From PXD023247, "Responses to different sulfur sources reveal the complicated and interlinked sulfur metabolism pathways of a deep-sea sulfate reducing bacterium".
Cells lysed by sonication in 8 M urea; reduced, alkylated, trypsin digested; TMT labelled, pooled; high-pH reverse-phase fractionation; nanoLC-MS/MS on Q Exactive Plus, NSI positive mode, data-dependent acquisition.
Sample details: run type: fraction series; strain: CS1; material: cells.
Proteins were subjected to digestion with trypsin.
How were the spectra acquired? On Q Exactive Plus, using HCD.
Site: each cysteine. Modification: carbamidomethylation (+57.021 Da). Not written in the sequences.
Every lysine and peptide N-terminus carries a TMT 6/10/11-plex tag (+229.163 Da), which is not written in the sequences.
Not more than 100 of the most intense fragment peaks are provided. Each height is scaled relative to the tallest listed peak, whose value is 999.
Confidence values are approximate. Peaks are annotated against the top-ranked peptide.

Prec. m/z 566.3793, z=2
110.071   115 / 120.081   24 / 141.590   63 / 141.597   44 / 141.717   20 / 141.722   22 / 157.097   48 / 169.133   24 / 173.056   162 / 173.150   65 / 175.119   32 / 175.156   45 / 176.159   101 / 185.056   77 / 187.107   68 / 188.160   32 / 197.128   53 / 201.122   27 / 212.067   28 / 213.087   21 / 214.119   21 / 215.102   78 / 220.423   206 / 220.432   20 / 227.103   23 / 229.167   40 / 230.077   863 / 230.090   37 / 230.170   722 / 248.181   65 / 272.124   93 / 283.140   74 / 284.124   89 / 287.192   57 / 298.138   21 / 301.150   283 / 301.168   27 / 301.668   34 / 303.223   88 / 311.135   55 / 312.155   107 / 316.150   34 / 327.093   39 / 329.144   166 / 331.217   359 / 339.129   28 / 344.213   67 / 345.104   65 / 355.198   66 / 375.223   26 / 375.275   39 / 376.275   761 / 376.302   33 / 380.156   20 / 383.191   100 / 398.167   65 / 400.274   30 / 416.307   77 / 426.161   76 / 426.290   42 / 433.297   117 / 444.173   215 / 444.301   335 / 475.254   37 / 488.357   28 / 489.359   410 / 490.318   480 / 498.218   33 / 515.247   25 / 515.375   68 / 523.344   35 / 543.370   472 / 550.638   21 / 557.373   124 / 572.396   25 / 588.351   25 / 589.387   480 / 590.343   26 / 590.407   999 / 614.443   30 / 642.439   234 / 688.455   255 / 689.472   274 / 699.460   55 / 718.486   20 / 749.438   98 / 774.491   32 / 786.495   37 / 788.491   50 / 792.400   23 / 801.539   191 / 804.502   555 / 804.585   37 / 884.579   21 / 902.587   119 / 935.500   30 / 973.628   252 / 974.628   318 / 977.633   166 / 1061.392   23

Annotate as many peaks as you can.
- 214.119: internal-VGG
- 230.170: intact tag
- 303.223: a1
- 331.217: b1
- 376.275: y1
- 416.307: a2
- 426.290: b2-H2O
- 433.297: y2
- 444.301: b2
- 490.318: y3
- 515.375: a3
- 543.370: b3
- 557.373: p-H2O²⁺
- 589.387: y4
- 614.443: a4
- 642.439: b4
- 688.455: y5
- 699.460: b5
- 801.539: y6

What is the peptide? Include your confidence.
TLVVGGK [almost certain]

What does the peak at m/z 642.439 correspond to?
m/z 642.439 is due to b4, that is, the first 4 residues (TLVV), charge 1+.

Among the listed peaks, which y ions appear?
y1, y2, y3, y4, y5 and y6.

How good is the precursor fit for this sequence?
The calculated m/z is 566.3787, so the error is +1.0 ppm.

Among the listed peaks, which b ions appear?
b1, b2, b3, b4 and b5.